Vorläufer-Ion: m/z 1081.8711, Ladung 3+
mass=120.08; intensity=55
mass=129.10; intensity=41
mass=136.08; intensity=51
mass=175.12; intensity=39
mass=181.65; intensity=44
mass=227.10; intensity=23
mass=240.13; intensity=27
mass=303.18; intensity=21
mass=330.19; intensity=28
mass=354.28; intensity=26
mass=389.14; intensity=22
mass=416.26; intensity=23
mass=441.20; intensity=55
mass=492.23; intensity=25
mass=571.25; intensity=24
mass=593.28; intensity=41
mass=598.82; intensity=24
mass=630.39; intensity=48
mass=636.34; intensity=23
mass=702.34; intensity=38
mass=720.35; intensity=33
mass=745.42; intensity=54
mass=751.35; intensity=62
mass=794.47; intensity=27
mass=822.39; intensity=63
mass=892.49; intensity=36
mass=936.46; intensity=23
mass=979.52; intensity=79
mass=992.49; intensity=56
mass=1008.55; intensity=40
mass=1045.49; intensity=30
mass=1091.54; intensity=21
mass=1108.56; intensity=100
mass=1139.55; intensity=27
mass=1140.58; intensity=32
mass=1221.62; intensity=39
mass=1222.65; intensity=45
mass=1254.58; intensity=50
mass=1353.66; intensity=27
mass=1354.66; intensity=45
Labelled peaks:
492.23	y4
593.28	y5 +T
751.35	y7 +SA
822.39	y8 +A
992.49	y10 +GI
1139.55	y11 +F
1254.58	y12 +D
1353.66	y13 +V
129.10	y1-H2O
892.49	b8-NH3
120.08	F immonium
136.08	Y immonium
Proposed peptide: DVKPENILVSADDFAYLVDFGIASATTDEK - 90%
Modifications: none; Explained intensity: 34%; Cleavages seen: 8 of 29; Protein: Serine/threonine-protein kinase PknE (pknE, P9WI77); Residues: 139-168; Stretches of unproven order: D1-L17, G21-I22, S24-A25, T27-K30
Probable second peptide in the scan: EGVASYLPDIDPEETSEWLESFDTLLQR (3+, m/z 1080.51): y1 175.12, y2 303.18, y3 416.26, y5 630.39, y6 745.42, y8 979.52

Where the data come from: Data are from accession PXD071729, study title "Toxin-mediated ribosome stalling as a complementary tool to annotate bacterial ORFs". The biological material was derived from Mycobacterium tuberculosis H37Rv. Proteins were subjected to digestion with trypsin. Recorded on Orbitrap Eclipse.